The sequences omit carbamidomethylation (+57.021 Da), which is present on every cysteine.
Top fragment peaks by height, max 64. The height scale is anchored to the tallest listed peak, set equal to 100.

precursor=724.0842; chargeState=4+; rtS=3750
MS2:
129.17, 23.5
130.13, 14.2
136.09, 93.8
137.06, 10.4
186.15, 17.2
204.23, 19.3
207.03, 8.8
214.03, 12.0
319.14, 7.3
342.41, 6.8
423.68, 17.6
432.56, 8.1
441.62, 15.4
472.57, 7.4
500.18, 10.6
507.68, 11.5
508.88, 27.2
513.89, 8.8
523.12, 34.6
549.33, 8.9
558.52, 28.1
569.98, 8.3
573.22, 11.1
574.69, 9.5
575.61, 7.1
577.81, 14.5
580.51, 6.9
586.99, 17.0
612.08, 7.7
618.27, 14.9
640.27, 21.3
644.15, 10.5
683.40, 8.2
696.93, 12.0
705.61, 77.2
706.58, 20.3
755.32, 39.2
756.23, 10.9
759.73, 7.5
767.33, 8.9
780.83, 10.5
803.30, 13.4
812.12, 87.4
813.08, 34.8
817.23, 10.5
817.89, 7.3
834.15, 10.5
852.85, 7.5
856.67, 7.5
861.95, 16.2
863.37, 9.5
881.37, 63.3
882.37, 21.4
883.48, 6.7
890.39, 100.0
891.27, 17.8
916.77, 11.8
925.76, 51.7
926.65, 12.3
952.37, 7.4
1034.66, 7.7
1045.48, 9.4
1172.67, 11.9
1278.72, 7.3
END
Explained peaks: 129.17 y1-H2O, 136.09 imm. Y, 186.15 y2-H2O, 204.23 y2, 319.14 y3, 523.12 b8++, 558.52 b9++, 574.69 y15+++ or y10++, 586.99 b10++, 705.61 y12++, 755.32 y13++, 812.12 y14++, 863.37 b7-H2O, 881.37 b7, 882.37 b7 13C, 890.39 y16++, 925.76 y17++, 1034.66 y9, 1278.72 y11
Likeliest peptide: TPHDEWDYAGVNVMMLSEQKDKDGK
Probability: 0.99
Molecular formula: C124H189N33O43S2
Monoisotopic mass: 2892.3058 Da
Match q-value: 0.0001

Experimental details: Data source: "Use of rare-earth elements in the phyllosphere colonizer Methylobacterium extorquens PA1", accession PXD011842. Biological source: Methylorubrum extorquens PA1. Recorded for this sample: strain: PA1; material: bacterial cells. Proteins were cut into peptides with trypsin. Acquired on Orbitrap Fusion with HCD. Expect fragment mass errors of up to 0.5 m/z.